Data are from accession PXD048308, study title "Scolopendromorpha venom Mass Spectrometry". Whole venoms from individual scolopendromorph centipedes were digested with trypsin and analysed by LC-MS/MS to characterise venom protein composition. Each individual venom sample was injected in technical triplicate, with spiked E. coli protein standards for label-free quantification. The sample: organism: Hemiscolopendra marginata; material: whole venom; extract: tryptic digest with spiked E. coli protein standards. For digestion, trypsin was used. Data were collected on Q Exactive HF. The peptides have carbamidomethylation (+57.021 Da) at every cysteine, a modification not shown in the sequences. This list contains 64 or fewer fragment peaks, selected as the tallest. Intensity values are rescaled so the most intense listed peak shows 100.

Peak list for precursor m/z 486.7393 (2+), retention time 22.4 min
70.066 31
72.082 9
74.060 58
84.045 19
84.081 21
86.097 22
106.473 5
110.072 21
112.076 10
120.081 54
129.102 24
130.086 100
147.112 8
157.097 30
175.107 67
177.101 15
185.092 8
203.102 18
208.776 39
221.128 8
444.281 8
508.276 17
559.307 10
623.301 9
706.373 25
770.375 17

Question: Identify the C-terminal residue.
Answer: It is lysine (K).

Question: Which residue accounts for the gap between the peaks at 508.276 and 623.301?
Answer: Taking the difference yields 115.025, in agreement with aspartate (D), residue mass 115.027.

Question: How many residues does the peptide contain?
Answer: The peptide is 8 residues long.

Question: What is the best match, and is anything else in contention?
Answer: TTFDTM(ox)LK
Confidence: 0.99
Also possible: -

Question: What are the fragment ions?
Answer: y1 = 147.112; y4 = 508.276; y5 = 623.301; y6 = 770.375; b2 = 203.102; y1-H2O = 129.102; y1-NH3 = 130.086; y4-CH4SO = 444.281; y5-CH4SO = 559.307; y6-CH4SO = 706.373; b2-H2O = 185.092; a1 = 74.060; a2 = 175.107; imm. K-NH3 = 84.081; imm. L/I = 86.097; imm. F = 120.081

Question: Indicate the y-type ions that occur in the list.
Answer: y1, y4, y5 and y6.

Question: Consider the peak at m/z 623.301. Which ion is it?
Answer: The peak at m/z 623.301 belongs to y5, i.e. the last 5 residues (DTMLK), charge 1+.